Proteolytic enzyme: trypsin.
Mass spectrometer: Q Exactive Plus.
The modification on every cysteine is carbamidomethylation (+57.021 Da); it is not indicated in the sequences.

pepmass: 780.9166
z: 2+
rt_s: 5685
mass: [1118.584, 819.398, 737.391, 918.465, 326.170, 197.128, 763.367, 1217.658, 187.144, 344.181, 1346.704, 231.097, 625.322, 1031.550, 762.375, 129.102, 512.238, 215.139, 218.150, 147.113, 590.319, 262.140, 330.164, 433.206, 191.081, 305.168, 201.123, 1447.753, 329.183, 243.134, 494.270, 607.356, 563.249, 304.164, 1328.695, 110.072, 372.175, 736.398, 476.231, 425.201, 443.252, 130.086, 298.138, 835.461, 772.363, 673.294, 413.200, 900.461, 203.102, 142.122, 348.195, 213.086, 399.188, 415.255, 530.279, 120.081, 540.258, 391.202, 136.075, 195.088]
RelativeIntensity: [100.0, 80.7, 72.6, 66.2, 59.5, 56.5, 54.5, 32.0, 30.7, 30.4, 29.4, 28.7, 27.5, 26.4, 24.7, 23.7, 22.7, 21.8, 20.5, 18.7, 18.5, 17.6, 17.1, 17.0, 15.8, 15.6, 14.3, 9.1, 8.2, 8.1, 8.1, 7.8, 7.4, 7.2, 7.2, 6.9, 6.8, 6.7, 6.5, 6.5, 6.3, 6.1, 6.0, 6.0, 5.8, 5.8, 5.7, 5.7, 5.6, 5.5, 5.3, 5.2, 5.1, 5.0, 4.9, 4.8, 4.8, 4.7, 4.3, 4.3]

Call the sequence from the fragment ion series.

Precursor m/z = 780.9166, charge = 2+, neutral mass = 1559.819 Da.

y ladder, read from the C-terminal end, beginning with water plus a proton (19.018):
y1 147.113: +128.095 = K
y2 262.140: +115.027 = D
y3 425.201: +163.061 = Y
y4 512.238: +87.037 = S
y5 625.322: +113.084 = L/I
y6 762.375: +137.053 = H
y7 819.398: +57.023 = G
y8 918.465: +99.067 = V
y9 1031.550: +113.085 = L/I
y10 1118.584: +87.034 = S
y11 1217.658: +99.074 = V
y12 1346.704: +129.046 = E
y13 1447.753: +101.049 = T
Last y ion to whole peptide (MH+): 113.07 = L/I

The b ions, taken from the N-terminus, build up from a proton (1.007):
b2 215.139: +214.132 = a gap that could be L/I + T
b3 344.181: +129.042 = E
b4 443.252: +99.071 = V
b5 530.279: +87.027 = S

Record: peptide ITEVSLVGHLSYDK, matched; mass 1559.820 Da, calculated. The masses do not tell L from I, so that choice is not read from the ladders.

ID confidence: 99%
Identified fragments: 147.11 (y1 +K), 262.14 (y2 +D), 425.20 (y3 +Y), 512.24 (y4 +S), 625.32 (y5 +L), 762.38 (y6 +H), 819.40 (y7 +G), 918.47 (y8 +V), 1031.55 (y9 +L), 1118.58 (y10 +S), 1217.66 (y11 +V), 1346.70 (y12 +E), 1447.75 (y13 +T), 215.14 (b2 +IT), 344.18 (b3 +E), 443.25 (b4 +V), 530.28 (b5 +S), 129.10 (y1-H2O), 130.09 (y1-NH3), 900.46 (y8-H2O), 1328.70 (y12-H2O), 197.13 (b2-H2O), 326.17 (b3-H2O), 187.14 (a2), 415.26 (a4), 195.09 (int. GH), 201.12 (int. SL), 203.10 (int. TE-CO), 213.09 (int. TE-H2O), 231.10 (int. TE), 330.16 (int. TEV), 110.07 (Imm-H), 136.08 (Imm-Y)